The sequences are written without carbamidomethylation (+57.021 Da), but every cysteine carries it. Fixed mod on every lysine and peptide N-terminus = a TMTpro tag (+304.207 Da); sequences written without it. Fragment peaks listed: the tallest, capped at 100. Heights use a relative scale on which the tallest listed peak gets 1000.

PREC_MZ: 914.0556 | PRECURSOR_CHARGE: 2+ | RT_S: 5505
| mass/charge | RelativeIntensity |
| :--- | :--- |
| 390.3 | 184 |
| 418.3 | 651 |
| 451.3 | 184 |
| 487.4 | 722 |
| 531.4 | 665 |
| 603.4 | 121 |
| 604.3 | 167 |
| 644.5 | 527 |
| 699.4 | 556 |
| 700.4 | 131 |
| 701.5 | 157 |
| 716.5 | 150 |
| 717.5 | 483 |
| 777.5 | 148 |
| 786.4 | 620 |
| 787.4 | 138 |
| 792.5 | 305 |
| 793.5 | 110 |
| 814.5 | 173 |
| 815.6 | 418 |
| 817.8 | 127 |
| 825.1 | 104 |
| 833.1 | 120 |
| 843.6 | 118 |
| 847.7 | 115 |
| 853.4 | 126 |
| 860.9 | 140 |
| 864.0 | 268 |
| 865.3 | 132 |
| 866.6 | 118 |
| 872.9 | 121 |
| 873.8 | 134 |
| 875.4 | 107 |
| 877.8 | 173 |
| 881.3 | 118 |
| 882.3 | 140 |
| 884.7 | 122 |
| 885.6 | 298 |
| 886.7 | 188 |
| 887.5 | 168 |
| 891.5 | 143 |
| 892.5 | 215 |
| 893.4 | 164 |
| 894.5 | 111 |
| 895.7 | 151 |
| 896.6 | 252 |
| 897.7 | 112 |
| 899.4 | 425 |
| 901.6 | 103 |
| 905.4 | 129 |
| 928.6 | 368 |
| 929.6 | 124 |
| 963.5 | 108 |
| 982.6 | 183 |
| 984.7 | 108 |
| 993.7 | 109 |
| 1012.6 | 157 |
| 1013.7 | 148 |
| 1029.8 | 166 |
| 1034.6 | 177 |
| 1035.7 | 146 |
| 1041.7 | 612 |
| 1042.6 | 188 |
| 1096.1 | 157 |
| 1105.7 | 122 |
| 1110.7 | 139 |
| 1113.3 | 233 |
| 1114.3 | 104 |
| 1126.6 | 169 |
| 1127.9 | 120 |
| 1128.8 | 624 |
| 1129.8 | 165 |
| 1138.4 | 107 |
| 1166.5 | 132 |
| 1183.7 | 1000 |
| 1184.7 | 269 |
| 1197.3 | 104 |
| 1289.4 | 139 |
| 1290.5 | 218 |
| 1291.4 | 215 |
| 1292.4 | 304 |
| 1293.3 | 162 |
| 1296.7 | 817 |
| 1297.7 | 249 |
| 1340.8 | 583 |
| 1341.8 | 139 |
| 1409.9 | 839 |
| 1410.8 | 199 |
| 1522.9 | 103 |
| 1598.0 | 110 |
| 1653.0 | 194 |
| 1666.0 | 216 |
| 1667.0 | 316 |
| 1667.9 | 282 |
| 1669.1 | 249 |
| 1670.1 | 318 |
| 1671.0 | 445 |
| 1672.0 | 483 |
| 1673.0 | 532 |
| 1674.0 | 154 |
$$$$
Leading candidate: LLLGNLLSPDNVVR (confident)
Elemental formula: C76[13C]7H144N20[15N]2O23; Precursor error: +0.9 ppm; Bond coverage: 10 of 13; Protein: Importin-5 (IPO5, O00410); Position in protein: 13-26; Termini: one end was not made by the enzyme
Peak annotations:
| m/z | ion |
|---|---|
| 487.4 | y4 |
| 699.4 | y6 |
| 786.4 | y7 |
| 899.4 | y8 |
| 1012.6 | y9 |
| 1126.6 | y10 |
| 1183.7 | y11 |
| 1296.7 | y12 |
| 1409.9 | y13 |
| 418.3 | b1 |
| 531.4 | b2 |
| 644.5 | b3 |
| 701.5 | b4 |
| 815.6 | b5 |
| 928.6 | b6 |
| 1041.7 | b7 |
| 1128.8 | b8 |
| 1340.8 | b10 |
| 1653.0 | b13 |
| 1110.7 | b8-H2O |
| 390.3 | a1 |
| 700.4 | y6 13C |
| 787.4 | y7 13C |
| 929.6 | b6 13C |
| 1042.6 | b7 13C |
| 1129.8 | b8 13C |
| 1184.7 | y11 13C |
| 1297.7 | y12 13C |
| 1341.8 | b10 13C |
| 1410.8 | y13 13C |

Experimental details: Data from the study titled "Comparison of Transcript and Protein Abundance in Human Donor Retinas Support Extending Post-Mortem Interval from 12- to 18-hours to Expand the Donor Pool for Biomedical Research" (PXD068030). The sample was taken from Homo sapiens. Proteins were proteolysed with trypsin. How were the spectra acquired? On Orbitrap Eclipse, using CID. Low-resolution MS/MS; allow 0.5 m/z on fragment masses.